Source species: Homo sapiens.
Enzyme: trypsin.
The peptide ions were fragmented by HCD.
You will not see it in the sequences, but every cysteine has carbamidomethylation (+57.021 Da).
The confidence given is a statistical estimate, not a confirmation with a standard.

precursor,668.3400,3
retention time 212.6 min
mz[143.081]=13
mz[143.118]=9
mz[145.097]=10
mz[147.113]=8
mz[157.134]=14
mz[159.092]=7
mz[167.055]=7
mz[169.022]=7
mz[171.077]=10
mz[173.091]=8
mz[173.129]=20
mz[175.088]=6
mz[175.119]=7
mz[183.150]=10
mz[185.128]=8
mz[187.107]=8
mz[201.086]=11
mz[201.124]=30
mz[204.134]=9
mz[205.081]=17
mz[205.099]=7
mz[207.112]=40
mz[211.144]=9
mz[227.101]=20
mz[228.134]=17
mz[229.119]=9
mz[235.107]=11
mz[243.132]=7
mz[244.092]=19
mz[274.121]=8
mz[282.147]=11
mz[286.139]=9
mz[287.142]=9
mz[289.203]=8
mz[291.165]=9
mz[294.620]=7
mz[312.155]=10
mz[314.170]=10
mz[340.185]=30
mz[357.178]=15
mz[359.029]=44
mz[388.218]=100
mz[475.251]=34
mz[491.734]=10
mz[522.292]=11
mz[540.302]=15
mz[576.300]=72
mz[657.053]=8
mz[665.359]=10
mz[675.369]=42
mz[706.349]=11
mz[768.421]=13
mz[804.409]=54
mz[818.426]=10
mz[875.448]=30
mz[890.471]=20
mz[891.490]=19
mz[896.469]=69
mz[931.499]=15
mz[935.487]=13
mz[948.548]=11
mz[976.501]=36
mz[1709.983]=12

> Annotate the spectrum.
147.113 [y1 +K]; 204.134 [y2 +G]; 291.165 [y3 +S]; 388.218 [y4 +P]; 475.251 [y5 +S]; 576.300 [y6 +T]; 675.369 [y7 +V]; 804.409 [y8 +Q(deam)]; 875.448 [y9 +A]; 976.501 [y10 +T]; 211.144 [b2 +IP]; 340.185 [b3 +E]; 540.302 [b5 +IS]; 896.469 [b8 +IQD]; 187.107 [y2-17]; 522.292 [b5-18]; 183.150 [a2]; 145.097 [internal TA-28]; 173.091 [internal TA]; 173.129 [internal IS-28]; 201.086 [internal AQ(deam)]; 201.124 [internal IS]; 227.101 [internal PE]; 229.119 [internal Q(deam)V]; 243.132 [internal EI]; 244.092 [internal QD]; 286.139 [internal TSP]; 357.178 [internal IQD]

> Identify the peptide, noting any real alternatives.
IPEISIQDMTAQ(deam)VTSPSGK (prob. 0.99)

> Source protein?
Filamin-A (FLNA, P21333), residues 2166 to 2184.